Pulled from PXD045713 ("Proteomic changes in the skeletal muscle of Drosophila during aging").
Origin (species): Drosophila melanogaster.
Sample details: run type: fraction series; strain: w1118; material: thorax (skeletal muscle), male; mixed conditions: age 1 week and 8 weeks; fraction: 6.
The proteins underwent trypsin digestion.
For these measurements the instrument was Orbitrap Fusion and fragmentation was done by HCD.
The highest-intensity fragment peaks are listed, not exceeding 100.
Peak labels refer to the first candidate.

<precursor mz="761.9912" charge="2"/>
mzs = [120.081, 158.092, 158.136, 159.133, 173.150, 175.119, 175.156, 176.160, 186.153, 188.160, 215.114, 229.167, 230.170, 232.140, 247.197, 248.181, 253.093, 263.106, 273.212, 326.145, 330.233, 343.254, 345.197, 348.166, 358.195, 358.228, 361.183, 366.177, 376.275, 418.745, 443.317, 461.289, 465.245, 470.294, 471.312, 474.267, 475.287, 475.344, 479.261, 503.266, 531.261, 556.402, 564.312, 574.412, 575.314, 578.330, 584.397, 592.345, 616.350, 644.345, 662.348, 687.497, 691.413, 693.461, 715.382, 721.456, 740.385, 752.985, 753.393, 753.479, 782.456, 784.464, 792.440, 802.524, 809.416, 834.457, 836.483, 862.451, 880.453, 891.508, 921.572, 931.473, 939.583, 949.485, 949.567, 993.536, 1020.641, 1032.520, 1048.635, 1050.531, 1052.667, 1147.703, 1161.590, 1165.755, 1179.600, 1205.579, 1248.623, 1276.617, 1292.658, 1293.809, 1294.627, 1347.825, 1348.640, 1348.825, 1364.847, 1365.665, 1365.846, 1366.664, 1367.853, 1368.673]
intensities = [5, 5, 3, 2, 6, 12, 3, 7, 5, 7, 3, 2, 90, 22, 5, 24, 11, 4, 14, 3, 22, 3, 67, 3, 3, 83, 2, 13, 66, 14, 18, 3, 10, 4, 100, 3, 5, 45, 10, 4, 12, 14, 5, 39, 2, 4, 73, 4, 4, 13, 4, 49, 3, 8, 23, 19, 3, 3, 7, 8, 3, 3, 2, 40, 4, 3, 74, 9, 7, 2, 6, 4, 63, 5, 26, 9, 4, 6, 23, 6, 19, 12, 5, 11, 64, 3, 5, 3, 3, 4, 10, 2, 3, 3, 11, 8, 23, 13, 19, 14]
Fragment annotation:
- 230.170: whole tag
- 253.093: int. HD
- 330.233: a1
- 358.228: b1
- 366.177: int. IHD
- 376.275: y1
- 418.745: b5(2+)
- 443.317: a2
- 461.289: y6-H2O(2+)
- 465.245: int. HDIV
- 470.294: y6(2+)
- 471.312: b2
- 475.287: b6(2+)
- 475.344: y2
- 479.261: int. LIHD
- 556.402: a3
- 574.412: y3
- 584.397: b3
- 687.497: y4
- 693.461: a4
- 721.456: b4
- 752.985: p-H2O(2+)
- 753.479: p-NH3(2+)
- 802.524: y5
- 836.483: b5
- 921.572: y6-H2O
- 939.583: y6
- 949.567: b6
- 1020.641: a7
- 1048.635: b7
- 1052.667: y7
- 1147.703: b8
- 1165.755: y8
Proposed peptide: (tmt)-QLIHDIVVK(tmt)
Confidence in the match: secure, 99%
PTMs: a TMT 6/10/11-plex tag on the N-terminus and a TMT 6/10/11-plex tag on K9
Elemental formula: C65[13C]8H125N15[15N]2O17
Mass error: +2.0 ppm
Explained intensity: 64%
Cleavages seen: 8 of 8
Order taken from the database: none